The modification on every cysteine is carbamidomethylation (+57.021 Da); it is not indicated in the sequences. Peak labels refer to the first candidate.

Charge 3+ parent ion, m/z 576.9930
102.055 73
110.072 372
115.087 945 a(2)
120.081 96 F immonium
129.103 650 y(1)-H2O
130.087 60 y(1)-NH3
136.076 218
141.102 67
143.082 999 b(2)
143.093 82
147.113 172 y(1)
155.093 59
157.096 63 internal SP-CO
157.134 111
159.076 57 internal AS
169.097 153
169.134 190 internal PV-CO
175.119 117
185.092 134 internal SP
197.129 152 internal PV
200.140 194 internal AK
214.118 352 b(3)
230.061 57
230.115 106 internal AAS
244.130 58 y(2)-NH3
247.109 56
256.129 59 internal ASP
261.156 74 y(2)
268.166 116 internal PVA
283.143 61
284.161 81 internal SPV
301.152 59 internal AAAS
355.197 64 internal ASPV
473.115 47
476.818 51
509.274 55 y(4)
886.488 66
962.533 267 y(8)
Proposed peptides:
- AAAASPVAKPLKDTFNK | strong, 90%
Molecular formula: C78H129N21O23
Monoisotopic mass: 1727.9570 Da
Error: +0.1 ppm
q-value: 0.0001
Neutral mass: 1727.957 Da

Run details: Material from Cupriavidus necator H16 was analysed. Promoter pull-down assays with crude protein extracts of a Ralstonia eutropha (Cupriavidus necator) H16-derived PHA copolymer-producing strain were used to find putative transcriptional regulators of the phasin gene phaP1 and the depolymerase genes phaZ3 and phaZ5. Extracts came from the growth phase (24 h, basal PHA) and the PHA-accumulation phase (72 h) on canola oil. Sample conditions: strain: Re2058/pCB113 (derived from H16); material: promoter pull-down eluate from crude protein extract; medium: mineral salts medium with canola oil and urea; treatment: promoter DNA pull-down. The proteins were cleaved with trypsin. MS instrument: Q Exactive HF. Processing: isotope clusters collapsed and converted to charge 1; other peaks left as measured.